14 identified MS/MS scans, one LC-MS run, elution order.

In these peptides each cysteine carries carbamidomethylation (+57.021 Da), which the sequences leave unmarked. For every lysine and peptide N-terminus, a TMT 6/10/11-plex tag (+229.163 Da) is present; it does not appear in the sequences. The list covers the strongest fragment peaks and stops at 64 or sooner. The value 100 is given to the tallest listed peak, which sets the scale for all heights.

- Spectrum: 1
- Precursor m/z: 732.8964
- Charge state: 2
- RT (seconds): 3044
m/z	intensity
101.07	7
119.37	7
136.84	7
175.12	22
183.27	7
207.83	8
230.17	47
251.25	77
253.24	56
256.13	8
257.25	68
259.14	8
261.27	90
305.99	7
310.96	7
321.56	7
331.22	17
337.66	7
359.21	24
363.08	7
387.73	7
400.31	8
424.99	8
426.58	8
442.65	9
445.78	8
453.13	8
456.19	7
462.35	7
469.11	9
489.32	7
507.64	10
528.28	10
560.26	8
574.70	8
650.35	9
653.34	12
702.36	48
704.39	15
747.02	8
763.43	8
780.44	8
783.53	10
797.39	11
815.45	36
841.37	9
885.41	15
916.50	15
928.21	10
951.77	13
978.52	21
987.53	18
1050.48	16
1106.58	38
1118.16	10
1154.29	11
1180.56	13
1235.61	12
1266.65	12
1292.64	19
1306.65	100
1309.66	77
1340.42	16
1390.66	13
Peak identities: 175.12 y1, 650.35 y6, 763.43 y7, 978.52 y9, 1106.58 y10, 359.21 b1, 702.36 b4, 815.45 b5, 916.50 b6, 987.53 b7, 259.14 y2-NH3, 331.22 a1, 101.07 Imm-Q, 230.17 tag ion
Peptide call: EQSQLTATTTR
Confidence: almost certain, 99%
Formula: C57[13C]4H106N17[15N]O23 | Monoisotopic mass: 1463.7783 Da | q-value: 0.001

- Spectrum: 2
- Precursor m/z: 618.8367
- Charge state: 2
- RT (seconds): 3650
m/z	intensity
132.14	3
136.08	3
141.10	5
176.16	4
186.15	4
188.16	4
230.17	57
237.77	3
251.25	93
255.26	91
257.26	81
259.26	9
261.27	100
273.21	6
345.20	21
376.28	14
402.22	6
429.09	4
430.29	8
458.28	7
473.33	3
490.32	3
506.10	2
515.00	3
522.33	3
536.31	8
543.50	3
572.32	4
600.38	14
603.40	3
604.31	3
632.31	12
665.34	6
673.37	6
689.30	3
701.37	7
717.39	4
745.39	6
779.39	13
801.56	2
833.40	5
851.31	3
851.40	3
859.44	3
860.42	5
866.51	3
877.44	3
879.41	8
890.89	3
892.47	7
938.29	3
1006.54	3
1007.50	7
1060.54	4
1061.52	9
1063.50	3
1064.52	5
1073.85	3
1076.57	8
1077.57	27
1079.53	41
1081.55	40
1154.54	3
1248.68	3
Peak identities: 376.28 y1, 536.31 y2, 779.39 y5, 892.47 y6, 345.20 b1, 458.28 b2, 701.37 b5, 430.29 a2, 673.37 a5, 230.17 tag ion
Peptide call: DLAGDCK
Confidence: highly likely, 85%
Formula: C46[13C]8H91N11[15N]2O17S | Monoisotopic mass: 1235.6586 Da | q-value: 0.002

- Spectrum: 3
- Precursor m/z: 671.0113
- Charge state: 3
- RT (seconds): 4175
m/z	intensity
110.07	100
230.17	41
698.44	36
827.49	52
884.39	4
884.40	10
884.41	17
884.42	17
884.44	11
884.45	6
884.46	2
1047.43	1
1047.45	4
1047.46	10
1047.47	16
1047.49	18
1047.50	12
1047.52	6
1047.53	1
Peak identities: 884.42 y8, 1047.49 y9, 698.44 b4, 827.49 b5, 110.07 Imm-H, 230.17 tag ion
Peptide call: LIQNEHYAHDDIASR
Confidence: highly likely, 90%
Formula: C84[13C]4H136N25[15N]O28 | Monoisotopic mass: 2010.0122 Da | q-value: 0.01

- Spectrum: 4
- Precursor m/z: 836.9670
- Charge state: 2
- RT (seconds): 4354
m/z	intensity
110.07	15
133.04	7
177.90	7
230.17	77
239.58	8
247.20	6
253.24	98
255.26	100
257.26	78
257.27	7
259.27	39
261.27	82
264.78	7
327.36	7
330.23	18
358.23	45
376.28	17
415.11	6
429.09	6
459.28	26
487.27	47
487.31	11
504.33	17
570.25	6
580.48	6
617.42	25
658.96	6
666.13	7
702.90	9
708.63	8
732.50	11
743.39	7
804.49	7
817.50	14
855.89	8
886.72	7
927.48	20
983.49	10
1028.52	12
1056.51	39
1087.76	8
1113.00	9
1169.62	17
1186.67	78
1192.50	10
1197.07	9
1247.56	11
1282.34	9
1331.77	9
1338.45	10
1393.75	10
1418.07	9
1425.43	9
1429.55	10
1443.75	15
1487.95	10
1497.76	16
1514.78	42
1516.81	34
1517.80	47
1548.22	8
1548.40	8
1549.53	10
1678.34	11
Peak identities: 376.28 y1, 504.33 y2, 617.42 y3, 817.50 y5, 1186.67 y9, 358.23 b1, 487.27 b2, 927.48 b7, 1056.51 b8, 487.31 y2-NH3, 330.23 a1, 459.28 a2, 1028.52 a8, 570.25 int(PGTNAE), 230.17 tag ion
Peptide call: QEPGTNAEIQK
Confidence: almost certain, 99%
Formula: C66[13C]8H123N17[15N]2O24 | Monoisotopic mass: 1671.9197 Da | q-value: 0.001

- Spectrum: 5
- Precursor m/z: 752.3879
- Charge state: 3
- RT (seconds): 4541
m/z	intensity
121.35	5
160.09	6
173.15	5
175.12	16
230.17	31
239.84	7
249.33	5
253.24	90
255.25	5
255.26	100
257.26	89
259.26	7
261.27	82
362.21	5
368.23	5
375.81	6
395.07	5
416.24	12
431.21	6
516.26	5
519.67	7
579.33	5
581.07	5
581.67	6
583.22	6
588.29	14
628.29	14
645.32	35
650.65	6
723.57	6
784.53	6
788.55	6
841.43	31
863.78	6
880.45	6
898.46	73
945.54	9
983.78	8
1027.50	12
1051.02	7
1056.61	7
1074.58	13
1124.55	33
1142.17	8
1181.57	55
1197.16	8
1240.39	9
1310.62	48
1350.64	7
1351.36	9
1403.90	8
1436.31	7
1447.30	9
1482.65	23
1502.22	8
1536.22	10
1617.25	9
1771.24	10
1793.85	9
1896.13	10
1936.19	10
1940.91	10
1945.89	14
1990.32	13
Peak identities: 175.12 y1, 588.29 y5, 645.32 y6, 841.43 y8, 898.46 y9, 1027.50 y10, 1124.55 y11, 1181.57 y12, 1310.62 y13, 1482.65 y15, 416.24 b2, 945.54 b5, 1074.58 b6, 628.29 y6-NH3, 230.17 tag ion
Peptide call: GEKGDEGPEGPVGPQGMR
Confidence: almost certain, 99%
Formula: C89[13C]8H157N25[15N]2O32S | Monoisotopic mass: 2254.1418 Da | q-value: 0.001

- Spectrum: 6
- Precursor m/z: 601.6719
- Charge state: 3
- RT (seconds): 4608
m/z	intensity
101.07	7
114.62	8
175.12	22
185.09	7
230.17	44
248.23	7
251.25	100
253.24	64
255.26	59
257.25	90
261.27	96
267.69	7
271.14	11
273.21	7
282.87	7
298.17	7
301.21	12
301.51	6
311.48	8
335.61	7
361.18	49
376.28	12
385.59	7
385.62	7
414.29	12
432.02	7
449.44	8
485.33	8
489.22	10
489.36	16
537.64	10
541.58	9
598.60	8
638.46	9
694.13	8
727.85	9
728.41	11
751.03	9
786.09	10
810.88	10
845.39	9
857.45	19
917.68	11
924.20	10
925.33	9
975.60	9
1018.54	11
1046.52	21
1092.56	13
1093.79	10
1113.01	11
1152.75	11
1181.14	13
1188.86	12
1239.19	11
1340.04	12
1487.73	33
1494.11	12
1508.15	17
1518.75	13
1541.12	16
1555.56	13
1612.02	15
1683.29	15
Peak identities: 175.12 y1, 361.18 y3, 301.21 b1, 414.29 b2, 485.33 b3, 728.41 b5, 857.45 b6, 273.21 a1, 101.07 Imm-Q, 230.17 tag ion
Peptide call: AIADQEIKDGER
Confidence: highly likely, 90%
Formula: C71[13C]8H133N19[15N]2O26 | Monoisotopic mass: 1801.9940 Da | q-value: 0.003

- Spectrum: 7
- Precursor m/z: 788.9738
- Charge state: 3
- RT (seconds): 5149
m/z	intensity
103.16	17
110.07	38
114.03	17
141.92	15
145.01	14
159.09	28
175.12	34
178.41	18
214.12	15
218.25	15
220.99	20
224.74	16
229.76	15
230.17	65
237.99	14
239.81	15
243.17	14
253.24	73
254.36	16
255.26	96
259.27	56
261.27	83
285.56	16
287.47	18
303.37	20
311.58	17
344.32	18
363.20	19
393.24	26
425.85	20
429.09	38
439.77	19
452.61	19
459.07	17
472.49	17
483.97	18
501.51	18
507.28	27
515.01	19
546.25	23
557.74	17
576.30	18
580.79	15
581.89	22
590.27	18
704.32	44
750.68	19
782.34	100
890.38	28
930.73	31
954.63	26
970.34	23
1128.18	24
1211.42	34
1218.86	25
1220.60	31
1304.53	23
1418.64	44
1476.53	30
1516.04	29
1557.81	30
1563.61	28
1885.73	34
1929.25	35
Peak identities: 175.12 y1, 590.27 y5, 704.32 y6, 393.24 b1, 507.28 b2, 782.34 b4, 159.09 Imm-W, 230.17 tag ion
Peptide call: YNCDCNCDGSWNCPASR
Confidence: highly likely, 90%
Formula: C90[13C]4H138N29[15N]O34S4 | Monoisotopic mass: 2363.8979 Da | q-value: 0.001

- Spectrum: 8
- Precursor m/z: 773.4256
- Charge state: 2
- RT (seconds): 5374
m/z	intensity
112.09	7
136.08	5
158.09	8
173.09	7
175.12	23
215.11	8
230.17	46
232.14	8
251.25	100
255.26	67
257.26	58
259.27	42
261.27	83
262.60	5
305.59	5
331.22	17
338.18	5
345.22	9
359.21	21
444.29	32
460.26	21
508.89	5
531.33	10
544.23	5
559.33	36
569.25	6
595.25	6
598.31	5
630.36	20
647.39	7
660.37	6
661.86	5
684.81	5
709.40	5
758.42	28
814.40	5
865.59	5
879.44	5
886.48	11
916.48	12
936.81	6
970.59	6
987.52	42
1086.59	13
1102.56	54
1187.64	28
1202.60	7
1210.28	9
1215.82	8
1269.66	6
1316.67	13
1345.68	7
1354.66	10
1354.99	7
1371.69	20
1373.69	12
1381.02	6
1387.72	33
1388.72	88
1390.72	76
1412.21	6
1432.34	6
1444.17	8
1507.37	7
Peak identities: 175.12 y1, 232.14 y2, 345.22 y3, 444.29 y4, 660.37 y6, 916.48 y8, 1086.59 y10, 1187.64 y11, 359.21 b1, 460.26 b2, 559.33 b3, 630.36 b4, 758.42 b5, 886.48 b6, 987.52 b7, 1102.56 b8, 158.09 y1-NH3, 215.11 y2-NH3, 331.22 a1, 531.33 a3, 112.09 Imm-R-NH3, 230.17 tag ion
Peptide call: ETVAQQTDVLGR
Confidence: almost certain, 99%
Formula: C62[13C]4H113N18[15N]O23 | Monoisotopic mass: 1544.8361 Da | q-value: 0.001

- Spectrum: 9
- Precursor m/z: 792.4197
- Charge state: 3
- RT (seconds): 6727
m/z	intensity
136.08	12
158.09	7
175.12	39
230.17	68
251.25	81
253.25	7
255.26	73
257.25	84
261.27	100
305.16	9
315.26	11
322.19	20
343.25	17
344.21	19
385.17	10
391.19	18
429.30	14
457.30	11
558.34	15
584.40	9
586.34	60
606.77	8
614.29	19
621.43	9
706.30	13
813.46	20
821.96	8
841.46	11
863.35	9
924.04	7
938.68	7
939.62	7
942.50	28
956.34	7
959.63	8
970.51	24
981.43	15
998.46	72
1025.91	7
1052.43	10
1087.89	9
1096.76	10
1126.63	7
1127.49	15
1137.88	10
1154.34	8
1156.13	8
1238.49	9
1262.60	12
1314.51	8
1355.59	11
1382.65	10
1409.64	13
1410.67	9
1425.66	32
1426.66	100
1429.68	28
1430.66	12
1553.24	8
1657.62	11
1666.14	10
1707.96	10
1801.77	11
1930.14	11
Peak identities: 175.12 y1, 391.19 y3, 706.30 y6, 343.25 b1, 584.40 b3, 813.46 b5, 942.50 b6, 1126.63 b8, 158.09 y1-NH3, 315.26 a1, 230.17 tag ion
Peptide call: ILQNDEAIAKDEADTDR
Confidence: highly likely, 90%
Formula: C94[13C]8H169N25[15N]2O37 | Monoisotopic mass: 2374.2382 Da | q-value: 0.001

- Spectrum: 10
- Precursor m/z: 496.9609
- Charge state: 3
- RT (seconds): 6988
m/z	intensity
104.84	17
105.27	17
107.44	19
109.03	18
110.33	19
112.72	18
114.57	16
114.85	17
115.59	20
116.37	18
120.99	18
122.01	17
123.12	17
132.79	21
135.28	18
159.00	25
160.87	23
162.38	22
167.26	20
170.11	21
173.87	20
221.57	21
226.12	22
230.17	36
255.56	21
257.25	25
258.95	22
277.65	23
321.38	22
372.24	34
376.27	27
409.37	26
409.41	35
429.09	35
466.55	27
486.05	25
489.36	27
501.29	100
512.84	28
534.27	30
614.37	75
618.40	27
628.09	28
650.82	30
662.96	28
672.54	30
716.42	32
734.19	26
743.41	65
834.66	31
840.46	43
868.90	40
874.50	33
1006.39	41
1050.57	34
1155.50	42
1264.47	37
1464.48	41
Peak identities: 376.27 y1, 489.36 y2, 618.40 y3, 372.24 b2, 501.29 b3, 614.37 b4, 743.41 b5, 230.17 tag ion
Peptide call: AAEIEQELK
Confidence: almost certain, 99%
Formula: C60[13C]8H115N13[15N]2O21 | Monoisotopic mass: 1487.8601 Da | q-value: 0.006

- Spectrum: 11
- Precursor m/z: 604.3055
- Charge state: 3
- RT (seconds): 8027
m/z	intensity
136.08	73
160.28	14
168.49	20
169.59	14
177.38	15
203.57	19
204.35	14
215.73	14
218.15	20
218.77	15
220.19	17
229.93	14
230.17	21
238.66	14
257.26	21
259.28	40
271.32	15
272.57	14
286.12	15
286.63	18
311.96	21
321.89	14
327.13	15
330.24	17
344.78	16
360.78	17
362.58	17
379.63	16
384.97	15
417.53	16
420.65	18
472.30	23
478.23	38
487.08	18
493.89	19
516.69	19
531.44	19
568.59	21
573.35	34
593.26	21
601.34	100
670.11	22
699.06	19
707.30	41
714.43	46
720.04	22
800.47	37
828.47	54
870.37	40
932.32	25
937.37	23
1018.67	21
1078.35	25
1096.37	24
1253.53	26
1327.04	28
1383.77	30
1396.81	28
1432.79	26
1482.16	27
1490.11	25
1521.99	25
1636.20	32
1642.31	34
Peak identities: 478.23 y4, 593.26 y5, 707.30 y6, 870.37 y7, 472.30 b2, 601.34 b3, 714.43 b4, 828.47 b5, 573.35 a3, 136.08 Imm-Y, 230.17 tag ion
Peptide call: IEELNLYNDSSER
Confidence: almost certain, 99%
Formula: C74[13C]4H124N19[15N]O29 | Monoisotopic mass: 1809.8948 Da | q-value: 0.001

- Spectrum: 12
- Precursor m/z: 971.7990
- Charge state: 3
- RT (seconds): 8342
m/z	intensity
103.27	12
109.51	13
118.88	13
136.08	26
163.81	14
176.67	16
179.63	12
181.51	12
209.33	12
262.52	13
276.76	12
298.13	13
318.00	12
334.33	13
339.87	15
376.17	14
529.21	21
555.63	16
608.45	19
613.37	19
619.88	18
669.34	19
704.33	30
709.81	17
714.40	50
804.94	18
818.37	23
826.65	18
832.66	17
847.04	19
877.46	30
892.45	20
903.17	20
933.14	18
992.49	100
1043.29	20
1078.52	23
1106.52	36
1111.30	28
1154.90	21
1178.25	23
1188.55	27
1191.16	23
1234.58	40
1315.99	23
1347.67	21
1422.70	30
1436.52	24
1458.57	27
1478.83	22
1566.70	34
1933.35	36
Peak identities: 704.33 y6, 818.37 y7, 1188.55 y10, 1566.70 y13, 714.40 b4, 877.46 b5, 992.49 b6, 1106.52 b7, 1234.58 b8, 1347.67 b9, 136.08 Imm-Y
Peptide call: LQQDYDNQLTNYEQLNADQQSR
Confidence: highly likely, 90%
Formula: C119[13C]4H190N35[15N]O46 | Monoisotopic mass: 2912.3739 Da | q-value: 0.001

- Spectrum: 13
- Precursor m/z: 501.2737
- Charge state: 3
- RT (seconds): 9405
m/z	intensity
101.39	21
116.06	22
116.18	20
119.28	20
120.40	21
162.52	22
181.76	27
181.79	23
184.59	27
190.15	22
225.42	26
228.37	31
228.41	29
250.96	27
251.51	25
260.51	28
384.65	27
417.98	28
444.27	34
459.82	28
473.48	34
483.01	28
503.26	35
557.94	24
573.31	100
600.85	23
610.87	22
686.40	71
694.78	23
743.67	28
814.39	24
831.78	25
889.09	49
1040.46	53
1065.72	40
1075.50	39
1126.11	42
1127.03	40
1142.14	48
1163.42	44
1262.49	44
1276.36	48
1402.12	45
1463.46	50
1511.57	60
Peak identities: 503.26 y5, 444.27 b2, 573.31 b3, 686.40 b4
Peptide call: VDELLAEADAAR
Confidence: highly likely, 90%
Formula: C61[13C]4H109N16[15N]O23 | Monoisotopic mass: 1500.7987 Da | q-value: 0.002

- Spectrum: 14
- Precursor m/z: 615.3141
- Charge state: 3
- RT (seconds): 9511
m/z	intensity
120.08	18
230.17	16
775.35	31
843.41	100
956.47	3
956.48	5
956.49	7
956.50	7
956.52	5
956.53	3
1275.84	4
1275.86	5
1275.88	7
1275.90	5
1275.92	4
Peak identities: 775.35 y6, 843.41 b5, 956.49 b6, 120.08 Imm-F, 230.17 tag ion
Peptide call: YSTFDILQDEEVR
Confidence: highly likely, 90%
Formula: C79[13C]4H127N18[15N]O28 | Monoisotopic mass: 1842.9202 Da | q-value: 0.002

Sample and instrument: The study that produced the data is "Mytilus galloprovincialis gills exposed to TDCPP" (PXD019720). The sample material stems from Mytilus galloprovincialis. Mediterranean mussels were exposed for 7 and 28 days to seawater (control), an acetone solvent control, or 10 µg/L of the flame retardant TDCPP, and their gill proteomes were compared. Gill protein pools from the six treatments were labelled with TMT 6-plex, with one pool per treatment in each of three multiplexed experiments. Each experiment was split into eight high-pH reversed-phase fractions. Digestion enzyme: trypsin. Spectra from LTQ Orbitrap Elite.